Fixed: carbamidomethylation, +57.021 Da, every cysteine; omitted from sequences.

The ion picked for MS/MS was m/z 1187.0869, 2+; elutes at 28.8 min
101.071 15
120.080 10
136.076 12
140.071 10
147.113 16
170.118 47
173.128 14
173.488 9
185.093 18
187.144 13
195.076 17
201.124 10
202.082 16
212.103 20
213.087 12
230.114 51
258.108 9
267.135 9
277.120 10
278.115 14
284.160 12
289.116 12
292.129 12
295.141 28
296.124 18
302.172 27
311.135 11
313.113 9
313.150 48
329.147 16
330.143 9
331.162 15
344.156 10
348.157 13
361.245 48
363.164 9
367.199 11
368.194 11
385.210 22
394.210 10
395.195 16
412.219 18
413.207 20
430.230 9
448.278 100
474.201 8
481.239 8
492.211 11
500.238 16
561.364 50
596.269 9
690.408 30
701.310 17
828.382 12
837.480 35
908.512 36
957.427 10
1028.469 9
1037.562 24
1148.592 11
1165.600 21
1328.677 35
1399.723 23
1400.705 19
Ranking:
* QTTVSNSQQAYQEAFEISK[hydroxyisobutyryl]K	0.90
Modified residues: hydroxyisobutyrylation on K19
Precursor mass error: +4.1 ppm
Matched intensity: 75%
Bonds covered: 14 of 19
Protein match: 14-3-3 protein beta/alpha (Ywhab, Q9CQV8)
Location: 141-160
Organism: Mus musculus
Precursor neutral mass: 2372.159 Da
Stretches of unproven order: Q1-T2, S5-Q9
Fragment annotation:
101.07  a1
120.08  imm. F
136.08  imm. Y
147.11  y1
173.13  int(TV-28)
201.12  int(TV)
202.08  int(SN)
212.10  b2-18
213.09  b2-17
230.11  b2
258.11  int(QE)
277.12  int(FE)
284.16  int(SK[hydroxyisobutyryl]-18)
289.12  int(SNS)
292.13  int(YQ)
302.17  int(SK[hydroxyisobutyryl])
311.14  int(QEA-18)
313.15  b3-18
329.15  int(QEA)
330.14  int(NSQ)
331.16  b3
344.16  int(SQQ)
348.16  int(EAF)
361.25  y2
363.16  int(QAY)
412.22  b4-18
413.21  b4-17
430.23  b4
448.28  y3
492.21  int(AYQE)
500.24  b5-17
561.36  y4
690.41  y5
701.31  b7-17
828.38  b8-18
837.48  y6
908.51  y7
957.43  b9-17
1028.47  b10-17
1037.56  y8
1148.59  y9-17
1165.60  y9
1328.68  y10
1399.72  y11

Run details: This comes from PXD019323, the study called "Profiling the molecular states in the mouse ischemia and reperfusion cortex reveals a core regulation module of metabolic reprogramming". Sample from Mus musculus. Enzyme: trypsin. Which instrument and fragmentation? Q Exactive Plus and HCD.